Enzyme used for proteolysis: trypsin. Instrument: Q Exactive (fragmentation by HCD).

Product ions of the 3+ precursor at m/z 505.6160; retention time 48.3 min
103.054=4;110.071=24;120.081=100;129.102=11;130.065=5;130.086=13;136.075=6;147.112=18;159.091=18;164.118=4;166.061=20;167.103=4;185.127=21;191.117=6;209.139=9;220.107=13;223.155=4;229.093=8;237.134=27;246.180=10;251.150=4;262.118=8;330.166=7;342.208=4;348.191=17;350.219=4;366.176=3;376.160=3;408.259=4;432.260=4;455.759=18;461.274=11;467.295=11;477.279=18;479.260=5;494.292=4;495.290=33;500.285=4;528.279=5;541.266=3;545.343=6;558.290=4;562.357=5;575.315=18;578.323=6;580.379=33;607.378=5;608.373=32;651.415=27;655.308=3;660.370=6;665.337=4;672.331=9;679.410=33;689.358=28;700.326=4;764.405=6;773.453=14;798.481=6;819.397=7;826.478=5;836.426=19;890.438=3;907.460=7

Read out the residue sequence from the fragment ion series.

Charge 3+ and m/z 505.6160 put the neutral mass of the precursor at 1513.826 Da.

y-ion series, C-terminus onward, starting at 19.018 (water plus a proton):
y1 185.127: +166.109 = R(+10.01)
y2 348.191: +163.064 = Y
y3 461.274: +113.083 = L/I
y4 575.315: +114.041 = N
y5 689.358: +114.043 = N
y6 836.426: +147.068 = F
y7 907.460: +71.034 = A
MH+ minus the last y ion: 607.37 = a gap of unknown composition

b-ion series, N-terminus onward, starting at 1.007 (a proton):
b? 408.259: +407.252 = a gap of unknown composition
b? 495.290: +87.031 = S
b? 608.373: +113.083 = L/I
b? 679.410: +71.037 = A
b? 826.478: +147.068 = F

Together the steps give [gap 407.252]SLAFNNLYR[+10.0083], with each open stretch written as its mass. Leu and Ile weigh the same, so both are written L.

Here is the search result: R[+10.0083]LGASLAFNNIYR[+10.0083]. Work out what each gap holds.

- R[+10.0083]LGA: calculated 407.252, observed 407.252
Calculated mass 1513.827 Da; observed 1513.826 Da.

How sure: near certain, 99%
Ions assigned: 120.081 is immonium F, 136.075 is immonium Y, 185.127 is y1, 229.093 is int NN, 262.118 is int FN, 348.191 is y2, 376.160 is int FNN, 408.259 is b4, 461.274 is y3, 467.295 is a5, 477.279 is b5-H2O, 495.290 is b5, 558.290 is y4-NH3, 575.315 is y4, 580.379 is a6, 608.373 is b6, 651.415 is a7, 672.331 is y5-NH3, 679.410 is b7, 689.358 is y5, 798.481 is a8, 819.397 is y6-NH3, 826.478 is b8, 836.426 is y6, 890.438 is y7-NH3, 907.460 is y7